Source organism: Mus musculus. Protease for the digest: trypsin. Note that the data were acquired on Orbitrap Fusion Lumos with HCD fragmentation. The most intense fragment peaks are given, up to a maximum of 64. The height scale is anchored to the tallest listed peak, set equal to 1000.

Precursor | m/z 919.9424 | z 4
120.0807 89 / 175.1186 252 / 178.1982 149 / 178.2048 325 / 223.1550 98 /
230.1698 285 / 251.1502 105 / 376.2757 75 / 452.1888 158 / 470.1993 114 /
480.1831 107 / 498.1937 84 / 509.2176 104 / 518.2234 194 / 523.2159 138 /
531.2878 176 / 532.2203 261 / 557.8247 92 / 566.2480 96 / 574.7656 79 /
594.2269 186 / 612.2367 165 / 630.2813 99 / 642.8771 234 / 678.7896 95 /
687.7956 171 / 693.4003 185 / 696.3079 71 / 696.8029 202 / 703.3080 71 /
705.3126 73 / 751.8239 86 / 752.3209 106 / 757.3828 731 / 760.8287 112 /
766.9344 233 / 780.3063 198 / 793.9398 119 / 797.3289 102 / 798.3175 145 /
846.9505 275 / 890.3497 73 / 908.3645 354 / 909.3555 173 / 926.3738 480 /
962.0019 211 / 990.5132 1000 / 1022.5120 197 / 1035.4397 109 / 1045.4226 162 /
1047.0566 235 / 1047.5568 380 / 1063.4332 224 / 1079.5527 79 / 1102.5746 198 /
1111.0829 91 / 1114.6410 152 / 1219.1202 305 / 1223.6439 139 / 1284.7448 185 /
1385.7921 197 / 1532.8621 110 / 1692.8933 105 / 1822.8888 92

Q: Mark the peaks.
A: y1 (175.1186), y4 (531.2878), y6 (757.3828), y7 (1114.6410), y7^2+ (557.8247), y9 (1284.7448), y9^2+ (642.8771), y10 (1385.7921), y10^2+ (693.4003), y11 (1532.8621), y11^2+ (766.9344), y12 (1692.8933), y12^2+ (846.9505), y15^2+ (1022.5120), b5 (498.1937), b6 (612.2367), b7 (798.3175), b8 (926.3738), b9 (1063.4332), b9^2+ (532.2203), b12^2+ (696.8029), b13^2+ (760.8287), y15-64^2+ (990.5132), b5-18 (480.1831), b6-18 (594.2269), b7-18 (780.3063), b8-18 (908.3645), b8-17 (909.3555), b9-18 (1045.4226), b9-18^2+ (523.2159), b11-18^2+ (630.2813), b12-18^2+ (687.7956), b13-18^2+ (751.8239), b13-17^2+ (752.3209), a5 (470.1993), a9 (1035.4397), int. HI-28 (223.1550), int. HI (251.1502), int. HNWQ (566.2480), imm. F (120.0807), intact tag (230.1698)

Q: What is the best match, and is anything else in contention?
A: EGSSHNWQHITDQIGM(+15.99)FC(+57.02)FTGLK(+229.16)PEQVER [0.99]

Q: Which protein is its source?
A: Aspartate aminotransferase, mitochondrial (Got2, P05202), residues 365 to 393.

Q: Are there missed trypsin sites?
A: Zero.

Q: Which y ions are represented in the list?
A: y1, y4, y6, y7, y9, y10, y11, y12 and y15.